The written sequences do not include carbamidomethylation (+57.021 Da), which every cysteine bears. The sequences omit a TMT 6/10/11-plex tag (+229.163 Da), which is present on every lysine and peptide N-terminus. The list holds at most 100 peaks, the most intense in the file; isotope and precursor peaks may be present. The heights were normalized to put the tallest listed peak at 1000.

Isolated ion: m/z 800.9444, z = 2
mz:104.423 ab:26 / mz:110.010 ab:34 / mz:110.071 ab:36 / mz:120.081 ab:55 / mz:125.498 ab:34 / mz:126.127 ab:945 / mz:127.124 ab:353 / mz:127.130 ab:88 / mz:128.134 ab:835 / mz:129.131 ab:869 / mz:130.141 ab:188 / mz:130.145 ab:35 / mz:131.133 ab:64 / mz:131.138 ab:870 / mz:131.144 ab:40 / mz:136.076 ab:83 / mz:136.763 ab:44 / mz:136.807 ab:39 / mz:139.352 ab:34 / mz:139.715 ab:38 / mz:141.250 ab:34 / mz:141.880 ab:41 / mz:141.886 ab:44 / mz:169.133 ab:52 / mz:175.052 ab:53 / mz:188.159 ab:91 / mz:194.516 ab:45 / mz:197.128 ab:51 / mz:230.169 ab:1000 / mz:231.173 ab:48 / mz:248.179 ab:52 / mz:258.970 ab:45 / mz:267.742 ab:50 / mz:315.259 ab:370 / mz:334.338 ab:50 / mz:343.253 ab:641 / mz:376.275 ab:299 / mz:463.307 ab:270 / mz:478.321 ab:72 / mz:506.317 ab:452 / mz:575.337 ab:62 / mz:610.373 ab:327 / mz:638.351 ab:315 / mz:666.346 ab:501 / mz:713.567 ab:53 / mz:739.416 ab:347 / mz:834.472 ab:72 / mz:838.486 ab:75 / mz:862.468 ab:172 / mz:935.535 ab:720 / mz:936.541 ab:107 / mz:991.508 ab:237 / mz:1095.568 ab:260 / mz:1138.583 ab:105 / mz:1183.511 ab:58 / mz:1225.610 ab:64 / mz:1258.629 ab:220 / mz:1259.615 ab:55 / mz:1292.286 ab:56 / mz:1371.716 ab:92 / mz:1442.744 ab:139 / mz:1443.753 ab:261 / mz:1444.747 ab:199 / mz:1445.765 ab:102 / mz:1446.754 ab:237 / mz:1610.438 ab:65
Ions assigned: 120.08 [imm F], 126.13 [reporter ion], 127.12 [reporter ion], 127.13 [reporter ion], 128.13 [reporter ion], 129.13 [reporter ion], 130.14 [reporter ion], 130.15 [reporter ion], 131.13 [reporter ion], 131.14 [reporter ion], 131.14 [reporter ion], 136.08 [imm Y], 169.13 [internal-PV-CO], 197.13 [internal-PV], 230.17 [intact tag], 231.17 [intact tag iso1], 315.26 [a1], 343.25 [b1], 376.28 [y1], 463.31 [y2], 478.32 [a2], 506.32 [b2], 610.37 [y3], 638.35 [a3], 666.35 [b3], 739.42 [y4], 834.47 [a5], 838.49 [y5], 862.47 [b5], 935.54 [y6], 936.54 [y6 iso1], 991.51 [b6], 1095.57 [y7], 1138.58 [b7], 1225.61 [b8], 1258.63 [y8]
Proposed sequence: LYCPVEFSK (0.99)
Chemical formula: C69[13C]8H119N13[15N]2O19S
Theoretical neutral mass: 1599.8736 Da
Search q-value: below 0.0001
From protein: PABS domain-containing protein (SMS, A0ABI7VXD0)
Protein positions: 445-453
Taxon: Felis catus
Observed mass: 1599.874 Da
Stretches of unproven order: none

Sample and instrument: Species of origin: Felis catus. Experimental condition: material: kidney medulla. Peptides were produced with trypsin as the protease. MS/MS acquired on Orbitrap Fusion Lumos.